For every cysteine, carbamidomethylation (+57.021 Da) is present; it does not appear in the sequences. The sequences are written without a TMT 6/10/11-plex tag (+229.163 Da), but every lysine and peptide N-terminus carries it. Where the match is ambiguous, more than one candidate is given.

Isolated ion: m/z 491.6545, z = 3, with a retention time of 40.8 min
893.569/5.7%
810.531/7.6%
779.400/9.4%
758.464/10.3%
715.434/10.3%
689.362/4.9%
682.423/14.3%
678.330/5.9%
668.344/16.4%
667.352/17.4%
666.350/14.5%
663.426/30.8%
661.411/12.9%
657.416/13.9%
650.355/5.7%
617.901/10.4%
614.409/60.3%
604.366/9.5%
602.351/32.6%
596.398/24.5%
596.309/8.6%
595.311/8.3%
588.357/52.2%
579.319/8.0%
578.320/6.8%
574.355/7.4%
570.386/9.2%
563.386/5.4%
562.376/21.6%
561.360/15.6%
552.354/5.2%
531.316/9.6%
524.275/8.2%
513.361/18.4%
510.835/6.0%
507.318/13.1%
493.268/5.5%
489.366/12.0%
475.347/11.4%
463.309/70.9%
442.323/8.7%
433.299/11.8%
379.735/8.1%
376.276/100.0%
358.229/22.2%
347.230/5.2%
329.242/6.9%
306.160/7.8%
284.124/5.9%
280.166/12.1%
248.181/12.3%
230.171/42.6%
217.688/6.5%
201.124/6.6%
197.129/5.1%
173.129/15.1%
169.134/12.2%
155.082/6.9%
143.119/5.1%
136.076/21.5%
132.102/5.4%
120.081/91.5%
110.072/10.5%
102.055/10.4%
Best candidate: VLATPVTVSK, probability 0.99
Mods: only the fixed ones; Chemical formula: C62[13C]8H123N13[15N]2O18; Precursor error: +2.5 ppm; Explained intensity: 39%; Cleavages seen: 8 of 9; Protein match: Zinc finger protein 512B (Zfp512b, A0A8I6AJD9); Taxon: Rattus norvegicus; Precursor neutral mass: 1471.942 Da
Peak identities: cleaved tag (230.171); b(1) (329.242); y(1) (376.276); b(2) (442.323); y(2) (463.309); y(8)-H2O^2 (507.318); b(3) (513.361); y(3) (562.376); b(4)-H2O (596.398); b(4) (614.409); y(4) (663.426); b(6) (810.531); b(7)-H2O (893.569)

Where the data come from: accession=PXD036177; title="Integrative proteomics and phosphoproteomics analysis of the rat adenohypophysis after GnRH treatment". Sample species: Rattus norvegicus. Protease: trypsin. Fragmentation was carried out by HCD, with Q Exactive HF as the instrument.